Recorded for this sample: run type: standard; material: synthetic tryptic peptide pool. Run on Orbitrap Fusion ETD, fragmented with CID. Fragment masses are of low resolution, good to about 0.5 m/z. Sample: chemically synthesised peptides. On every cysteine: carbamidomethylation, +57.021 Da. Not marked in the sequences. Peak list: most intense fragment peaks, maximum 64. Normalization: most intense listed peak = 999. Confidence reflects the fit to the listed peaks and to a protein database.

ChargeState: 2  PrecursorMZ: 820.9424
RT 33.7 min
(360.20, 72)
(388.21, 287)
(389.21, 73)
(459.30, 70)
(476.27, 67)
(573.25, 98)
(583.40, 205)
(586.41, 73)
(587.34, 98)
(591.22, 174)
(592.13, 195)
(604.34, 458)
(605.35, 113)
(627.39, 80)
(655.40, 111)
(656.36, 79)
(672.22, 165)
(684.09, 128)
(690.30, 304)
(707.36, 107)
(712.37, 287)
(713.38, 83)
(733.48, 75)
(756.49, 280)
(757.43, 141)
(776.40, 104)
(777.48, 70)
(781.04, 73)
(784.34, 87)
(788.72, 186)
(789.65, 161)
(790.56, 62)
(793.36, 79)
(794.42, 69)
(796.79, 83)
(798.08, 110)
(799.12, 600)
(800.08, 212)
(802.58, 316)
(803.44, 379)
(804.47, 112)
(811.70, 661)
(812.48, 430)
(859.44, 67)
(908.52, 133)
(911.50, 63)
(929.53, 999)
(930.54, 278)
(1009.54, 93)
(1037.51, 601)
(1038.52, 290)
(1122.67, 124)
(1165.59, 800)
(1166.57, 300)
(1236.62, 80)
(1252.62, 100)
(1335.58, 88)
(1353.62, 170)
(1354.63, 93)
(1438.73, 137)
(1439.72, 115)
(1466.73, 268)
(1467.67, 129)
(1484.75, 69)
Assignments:
y3 389.21
y4 476.27
y5 604.34
y6 733.48
y8 929.53
y11 2+ 627.39
y12 2+ 684.09
b3 388.21
b6 712.37
b8 908.52
b9 1037.51
b10 1165.59
b11 1252.62
b12 1353.62
b13 1466.73
y5-H2O 586.41
y5-NH3 587.34
y8-H2O 911.50
y11-NH3 1236.62
y13-H2O 2+ 756.49
b12-H2O 1335.58
a3 360.20
a9 1009.54
a13 1438.73
precursor-H2O 2+ 811.70
y5 isotope 605.35
b6 isotope 713.38
y8 isotope 930.54
b9 isotope 1038.52
b10 isotope 1166.57
b12 isotope 1354.63
b13 isotope 1467.67
Peptide call: [-17.0265]-QYLAPRPVEQSTIR
Estimated probability: 0.99
Modified residues: cyclisation to pyroglutamate on the N-terminus; Precursor mass error: +1.2 ppm; Share of listed intensity explained: 59%; Backbone bonds with an ion: 9 of 13; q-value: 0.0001; Order not shown by the fragments: Q1-Y2, A4-R6, P7-V8